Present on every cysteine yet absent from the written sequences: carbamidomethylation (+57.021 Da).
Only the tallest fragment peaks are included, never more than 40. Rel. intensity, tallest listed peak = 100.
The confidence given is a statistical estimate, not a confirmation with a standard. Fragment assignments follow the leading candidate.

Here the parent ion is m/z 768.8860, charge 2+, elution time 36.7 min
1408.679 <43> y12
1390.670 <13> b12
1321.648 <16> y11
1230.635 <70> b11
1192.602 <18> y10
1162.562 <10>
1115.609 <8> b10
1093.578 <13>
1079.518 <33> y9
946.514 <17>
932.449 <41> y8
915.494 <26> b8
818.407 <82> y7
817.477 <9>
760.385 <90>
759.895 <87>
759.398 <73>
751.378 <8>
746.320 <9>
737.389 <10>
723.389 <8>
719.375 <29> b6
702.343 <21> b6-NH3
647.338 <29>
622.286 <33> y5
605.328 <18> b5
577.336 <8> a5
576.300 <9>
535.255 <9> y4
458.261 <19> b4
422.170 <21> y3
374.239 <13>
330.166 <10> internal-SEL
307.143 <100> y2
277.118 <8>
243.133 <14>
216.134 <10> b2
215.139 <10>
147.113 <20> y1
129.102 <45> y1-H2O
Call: KSELFNPVSLDCK
Match probability: 99%
Modifications: only the fixed ones; Molecular formula: C67H109N17O22S; Monoisotopic mass: 1535.7654 Da; Precursor mass error: -5.2 ppm; Share of listed intensity explained: 62%; Cleavages seen: 11 of 12; Order not shown by the fragments: P7-V8
Probably co-isolated: ELAEFEKLSDQVK (2+, m/z 768.40): b2 243.133, y3 374.239, y5 576.300, y7 817.477, y8 946.514, b10 1162.562

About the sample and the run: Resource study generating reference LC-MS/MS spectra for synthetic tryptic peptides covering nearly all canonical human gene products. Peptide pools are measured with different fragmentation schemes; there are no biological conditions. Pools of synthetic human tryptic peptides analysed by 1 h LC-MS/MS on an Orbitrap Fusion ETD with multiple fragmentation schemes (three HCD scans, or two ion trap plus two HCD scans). Sample conditions: run type: standard. Acquired with HCD fragmentation. The sample consists of synthetic peptides.